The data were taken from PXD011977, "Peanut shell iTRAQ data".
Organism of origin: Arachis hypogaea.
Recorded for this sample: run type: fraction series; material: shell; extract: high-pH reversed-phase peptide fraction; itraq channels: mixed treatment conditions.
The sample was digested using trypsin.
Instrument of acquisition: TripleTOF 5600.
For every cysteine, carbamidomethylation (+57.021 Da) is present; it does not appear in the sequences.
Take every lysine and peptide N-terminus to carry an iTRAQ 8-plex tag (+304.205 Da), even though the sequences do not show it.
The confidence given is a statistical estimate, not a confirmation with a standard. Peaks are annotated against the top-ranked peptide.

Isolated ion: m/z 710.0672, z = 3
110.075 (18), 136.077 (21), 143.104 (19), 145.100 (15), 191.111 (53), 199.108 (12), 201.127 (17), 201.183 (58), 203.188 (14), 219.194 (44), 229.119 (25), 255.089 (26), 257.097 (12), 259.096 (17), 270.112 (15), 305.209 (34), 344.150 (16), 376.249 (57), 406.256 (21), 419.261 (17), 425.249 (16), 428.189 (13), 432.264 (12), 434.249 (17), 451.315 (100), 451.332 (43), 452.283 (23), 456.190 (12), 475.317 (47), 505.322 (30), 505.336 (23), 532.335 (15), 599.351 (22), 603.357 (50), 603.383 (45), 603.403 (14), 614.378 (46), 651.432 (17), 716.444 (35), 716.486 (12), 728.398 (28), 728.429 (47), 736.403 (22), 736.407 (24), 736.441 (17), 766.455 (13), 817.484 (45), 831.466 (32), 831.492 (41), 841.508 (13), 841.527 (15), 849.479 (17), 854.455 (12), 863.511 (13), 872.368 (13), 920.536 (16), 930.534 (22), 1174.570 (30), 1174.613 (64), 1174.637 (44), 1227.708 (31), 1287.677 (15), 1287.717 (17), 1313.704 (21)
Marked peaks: y1+ at 451.315 | y2+ at 614.378 | y3+ at 728.429 | y4+ at 841.508 | b1+ at 376.249 | b2+ at 475.317 | b3+ at 603.383 | b5+ at 831.492 | b8+ at 1174.637 | b9+ at 1287.717 | imm Y at 136.077
Rank 1: AVQIDLDDLINYK
Assignment confidence: secure, 99%
Alternative assignments: none
Chemical formula: C82[13C]14H158N22[15N]2O29
Mass error: -11.2 ppm
Share of listed intensity explained: 28%
Neutral mass: 2127.180 Da
Residues whose order the peaks leave open: I4-D5, L6-D8